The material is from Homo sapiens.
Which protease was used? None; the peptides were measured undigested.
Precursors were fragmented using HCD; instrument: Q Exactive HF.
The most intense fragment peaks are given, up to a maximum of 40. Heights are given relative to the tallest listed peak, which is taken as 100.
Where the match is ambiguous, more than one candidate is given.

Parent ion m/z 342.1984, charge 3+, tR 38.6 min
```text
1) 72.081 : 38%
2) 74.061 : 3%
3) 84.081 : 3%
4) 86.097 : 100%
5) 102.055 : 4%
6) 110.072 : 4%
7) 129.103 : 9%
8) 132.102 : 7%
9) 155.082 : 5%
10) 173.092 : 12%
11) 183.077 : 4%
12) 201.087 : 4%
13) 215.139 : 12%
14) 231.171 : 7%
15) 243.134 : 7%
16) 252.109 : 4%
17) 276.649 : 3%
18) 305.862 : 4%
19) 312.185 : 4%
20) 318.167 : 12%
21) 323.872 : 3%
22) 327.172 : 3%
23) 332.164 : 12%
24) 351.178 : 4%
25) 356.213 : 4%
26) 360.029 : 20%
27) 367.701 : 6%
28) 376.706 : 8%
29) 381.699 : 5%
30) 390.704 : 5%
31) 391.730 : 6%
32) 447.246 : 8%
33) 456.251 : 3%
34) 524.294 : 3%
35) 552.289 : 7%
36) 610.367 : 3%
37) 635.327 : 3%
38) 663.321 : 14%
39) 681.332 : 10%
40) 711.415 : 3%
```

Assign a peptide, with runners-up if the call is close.
- IEATKNHVL 99%

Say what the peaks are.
[(86.097, "immonium L/I"), (72.081, "immonium V"), (173.092, "internal AT"), (215.139, "a2"), (447.246, "b8(2+)"), (132.102, "y1"), (231.171, "y2"), (243.134, "b2"), (391.730, "y7(2+)"), (155.082, "internal AT-18"), (201.087, "internal EA"), (110.072, "immonium H"), (102.055, "immonium E"), (351.178, "internal NHV"), (252.109, "internal NH"), (183.077, "internal EA-18"), (356.213, "y6(2+)"), (84.081, "immonium K-17"), (456.251, "y8(2+)"), (610.367, "y5"), (711.415, "y6"), (74.061, "immonium T")]

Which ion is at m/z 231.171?
That's y2 at m/z 231.171, in other words the last 2 residues (VL), charge 1+.

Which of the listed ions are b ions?
b2 and b8.

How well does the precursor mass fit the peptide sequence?
The mass error is +2.0 ppm, as the calculated m/z is 342.1977.

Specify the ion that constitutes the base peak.
m/z 86.097 is labelled immonium L/I, which refers to the immonium ion of leucine or isoleucine.